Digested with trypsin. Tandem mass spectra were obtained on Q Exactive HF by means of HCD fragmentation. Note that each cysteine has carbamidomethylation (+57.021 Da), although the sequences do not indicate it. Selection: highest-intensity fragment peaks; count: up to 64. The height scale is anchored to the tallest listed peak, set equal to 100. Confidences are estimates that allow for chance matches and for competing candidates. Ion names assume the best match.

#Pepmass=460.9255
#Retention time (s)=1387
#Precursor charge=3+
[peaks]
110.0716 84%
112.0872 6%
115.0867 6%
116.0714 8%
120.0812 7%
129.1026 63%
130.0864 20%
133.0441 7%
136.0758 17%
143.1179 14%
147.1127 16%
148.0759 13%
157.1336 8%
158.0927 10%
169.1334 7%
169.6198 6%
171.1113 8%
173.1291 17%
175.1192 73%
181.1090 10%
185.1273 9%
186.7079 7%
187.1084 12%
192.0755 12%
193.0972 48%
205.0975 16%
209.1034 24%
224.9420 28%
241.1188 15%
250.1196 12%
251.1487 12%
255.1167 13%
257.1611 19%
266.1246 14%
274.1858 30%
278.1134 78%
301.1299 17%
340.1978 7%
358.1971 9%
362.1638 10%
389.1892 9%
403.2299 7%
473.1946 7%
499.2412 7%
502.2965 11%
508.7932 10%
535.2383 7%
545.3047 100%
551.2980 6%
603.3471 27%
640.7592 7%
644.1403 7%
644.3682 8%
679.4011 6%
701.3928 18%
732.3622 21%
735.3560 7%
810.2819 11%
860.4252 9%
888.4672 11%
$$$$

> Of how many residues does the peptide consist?
13 residues long.

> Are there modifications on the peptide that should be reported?
None.

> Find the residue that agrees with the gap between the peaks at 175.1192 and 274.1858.
The peaks are 99.0666 apart, matching valine (V) with residue mass 99.0684.

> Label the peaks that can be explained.
110.0716 imm H | 112.0872 imm R-NH3 | 158.0927 y1-NH3 | 175.1192 y1 | 181.1090 a2 | 209.1034 b2 | 257.1611 y2-NH3 | 266.1246 b3 | 274.1858 y2 | 403.2299 y3 | 502.2965 y4 | 508.7932 y9^2+ | 603.3471 y5 | 888.4672 y8

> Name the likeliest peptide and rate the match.
1. AHGVKGEVTVEVR [99%]

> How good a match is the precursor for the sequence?
The error is +1.9 ppm relative to the theoretical m/z of 460.9246.

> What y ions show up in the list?
y1, y2, y3, y4, y5, y8 and y9.

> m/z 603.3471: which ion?
The peak at m/z 603.3471 is the ion y5, which here means the last 5 residues (TVEVR), charge 1+.